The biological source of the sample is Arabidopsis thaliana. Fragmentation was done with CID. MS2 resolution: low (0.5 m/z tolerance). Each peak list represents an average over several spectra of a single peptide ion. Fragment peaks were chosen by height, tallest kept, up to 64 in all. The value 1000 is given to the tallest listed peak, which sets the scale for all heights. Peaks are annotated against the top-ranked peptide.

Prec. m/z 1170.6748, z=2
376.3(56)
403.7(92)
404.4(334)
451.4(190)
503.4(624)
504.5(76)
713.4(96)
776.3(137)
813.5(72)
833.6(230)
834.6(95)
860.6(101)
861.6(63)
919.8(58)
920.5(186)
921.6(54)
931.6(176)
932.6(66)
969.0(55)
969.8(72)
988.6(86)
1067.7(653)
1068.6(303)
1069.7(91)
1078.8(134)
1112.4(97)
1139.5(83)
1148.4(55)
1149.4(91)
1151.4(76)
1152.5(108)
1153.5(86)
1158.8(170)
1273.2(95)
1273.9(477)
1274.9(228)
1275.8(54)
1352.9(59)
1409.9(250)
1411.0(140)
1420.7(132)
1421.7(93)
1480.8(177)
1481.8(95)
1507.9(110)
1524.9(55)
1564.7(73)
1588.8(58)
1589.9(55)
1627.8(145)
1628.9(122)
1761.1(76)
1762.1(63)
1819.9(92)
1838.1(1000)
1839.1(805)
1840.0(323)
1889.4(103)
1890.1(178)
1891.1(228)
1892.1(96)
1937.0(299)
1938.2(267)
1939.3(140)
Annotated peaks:
a1	376.3
b1	404.4
y1	451.4
b2	503.4
b2 M+1	504.5
b4	713.4
y5	833.6
y5 M+1	834.6
b5	860.6
b5 M+1	861.6
y15^2	919.8
y6	920.5
y6 M+1	921.6
b6	931.6
b6 M+1	932.6
b7	988.6
y7	1067.7
y7 M+1	1068.6
b9	1158.8
b10	1273.9
b10 M+1	1274.9
y10	1352.9
y11	1409.9
y11 M+1	1411.0
y12	1480.8
y12 M+1	1481.8
b12	1507.9
y13	1627.8
y13 M+1	1628.9
b15	1761.1
b15 M+1	1762.1
y15	1838.1
y15 M+1	1839.1
b16	1890.1
b16 M+1	1891.1
y16	1937.0
y16 M+1	1938.2
Best candidate: [+304.2054]-VVPIFAGGLDFSGPVEK[+304.2054] (99%)
PTMs: an iTRAQ 8-plex tag on the N-terminus and an iTRAQ 8-plex tag on K17
Formula: C96[13C]14H174N24[15N]2O29
Calculated mass: 2339.3350 Da